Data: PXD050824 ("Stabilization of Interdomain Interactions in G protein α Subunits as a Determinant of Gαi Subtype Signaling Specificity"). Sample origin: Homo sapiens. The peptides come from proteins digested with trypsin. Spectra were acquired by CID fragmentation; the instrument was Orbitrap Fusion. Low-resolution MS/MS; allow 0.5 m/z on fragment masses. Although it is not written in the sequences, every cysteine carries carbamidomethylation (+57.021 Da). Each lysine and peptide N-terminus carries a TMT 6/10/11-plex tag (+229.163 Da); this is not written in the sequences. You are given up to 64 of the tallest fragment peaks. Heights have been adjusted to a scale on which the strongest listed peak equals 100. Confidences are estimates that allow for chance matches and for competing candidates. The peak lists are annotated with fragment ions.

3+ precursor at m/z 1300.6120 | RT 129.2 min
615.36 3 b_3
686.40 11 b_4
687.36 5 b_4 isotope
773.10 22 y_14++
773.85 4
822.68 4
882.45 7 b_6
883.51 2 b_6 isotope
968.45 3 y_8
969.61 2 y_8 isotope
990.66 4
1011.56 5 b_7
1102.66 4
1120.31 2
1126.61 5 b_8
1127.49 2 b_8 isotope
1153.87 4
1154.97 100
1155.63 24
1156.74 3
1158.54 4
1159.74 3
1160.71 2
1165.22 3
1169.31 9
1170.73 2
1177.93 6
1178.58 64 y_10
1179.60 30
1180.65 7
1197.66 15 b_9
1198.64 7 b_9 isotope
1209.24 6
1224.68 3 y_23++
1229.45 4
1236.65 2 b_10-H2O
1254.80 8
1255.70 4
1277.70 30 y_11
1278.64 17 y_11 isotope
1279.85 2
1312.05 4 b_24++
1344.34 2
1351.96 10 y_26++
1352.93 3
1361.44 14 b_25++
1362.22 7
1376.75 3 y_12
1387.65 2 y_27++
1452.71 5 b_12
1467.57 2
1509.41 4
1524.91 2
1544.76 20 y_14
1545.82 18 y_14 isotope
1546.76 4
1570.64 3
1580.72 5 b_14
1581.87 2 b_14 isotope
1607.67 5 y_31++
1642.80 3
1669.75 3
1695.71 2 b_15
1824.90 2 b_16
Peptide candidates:
- QEQAPVEDAGPTGAN[Deamidated]EDDSDVPAVVPLSEYDAVER (0.75)
- QEQAPVEDAGPTGANEDDSDVPAVVPLSEYDAVER via the M+1 peak (0.10)
Either deamidation, or the instrument picked a heavier isotope.
Source protein: A-kinase anchor protein 12 (AKAP12, Q02952)
Position in protein: 823-857
Species: Homo sapiens